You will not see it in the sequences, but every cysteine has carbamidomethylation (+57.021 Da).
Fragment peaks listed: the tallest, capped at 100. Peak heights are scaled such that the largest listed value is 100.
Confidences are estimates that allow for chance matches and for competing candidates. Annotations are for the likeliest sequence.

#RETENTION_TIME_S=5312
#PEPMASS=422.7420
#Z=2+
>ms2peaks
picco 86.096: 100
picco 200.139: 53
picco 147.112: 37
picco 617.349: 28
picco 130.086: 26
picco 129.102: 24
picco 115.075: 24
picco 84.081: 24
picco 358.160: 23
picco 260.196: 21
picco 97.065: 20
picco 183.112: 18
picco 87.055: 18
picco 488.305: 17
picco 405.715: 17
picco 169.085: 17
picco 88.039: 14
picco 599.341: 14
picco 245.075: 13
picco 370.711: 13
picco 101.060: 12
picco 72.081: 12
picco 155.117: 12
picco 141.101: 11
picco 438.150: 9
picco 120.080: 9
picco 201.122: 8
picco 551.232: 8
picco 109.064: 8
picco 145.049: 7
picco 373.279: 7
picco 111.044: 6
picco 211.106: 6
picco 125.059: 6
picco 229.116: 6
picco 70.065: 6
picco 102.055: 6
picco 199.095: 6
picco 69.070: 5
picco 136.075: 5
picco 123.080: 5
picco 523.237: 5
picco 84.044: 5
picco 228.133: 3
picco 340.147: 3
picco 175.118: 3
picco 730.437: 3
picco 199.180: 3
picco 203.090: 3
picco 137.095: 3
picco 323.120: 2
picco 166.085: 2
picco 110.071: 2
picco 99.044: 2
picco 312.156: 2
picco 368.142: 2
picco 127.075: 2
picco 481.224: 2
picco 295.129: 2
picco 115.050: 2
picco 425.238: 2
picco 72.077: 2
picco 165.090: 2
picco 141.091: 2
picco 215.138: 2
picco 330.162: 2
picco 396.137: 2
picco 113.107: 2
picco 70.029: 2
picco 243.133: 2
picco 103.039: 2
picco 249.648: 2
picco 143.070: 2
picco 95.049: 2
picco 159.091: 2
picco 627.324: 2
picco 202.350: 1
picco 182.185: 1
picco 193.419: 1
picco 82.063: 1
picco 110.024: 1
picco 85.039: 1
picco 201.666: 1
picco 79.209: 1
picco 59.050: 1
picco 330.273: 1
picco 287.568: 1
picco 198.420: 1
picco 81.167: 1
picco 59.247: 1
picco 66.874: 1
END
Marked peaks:
84.044 → Imm-E-H2O
84.081 → Imm-K-NH3
86.096 → Imm-L/I
87.055 → a(1)
88.039 → Imm-D
102.055 → Imm-E
129.102 → y(1)-H2O
130.086 → y(1)-NH3
147.112 → y(1)
200.139 → a(2)
201.122 → int DL-CO
211.106 → b(2)-NH3
215.138 → int LE-CO
228.133 → b(2)
229.116 → int DL
243.133 → int LE
245.075 → int ED
260.196 → y(2)
340.147 → b(3)-NH3
358.160 → int LED
373.279 → y(3)
488.305 → y(4)
599.341 → y(5)-H2O
617.349 → y(5)
730.437 → y(6)
Call: NLEDLIK
How sure: about even
Competing matches: NIEDILK (about even)
These differ only by I and L, which have the same mass.
Observed mass: 843.469 Da

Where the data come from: This sample is of Mytilus edulis origin. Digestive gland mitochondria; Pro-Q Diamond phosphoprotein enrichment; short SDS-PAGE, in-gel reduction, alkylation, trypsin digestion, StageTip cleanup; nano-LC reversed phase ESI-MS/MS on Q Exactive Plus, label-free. Conditions of this sample: material: digestive gland mitochondria; extract: phosphoprotein enrichment; treatment: normoxic control. Digestion protease: trypsin.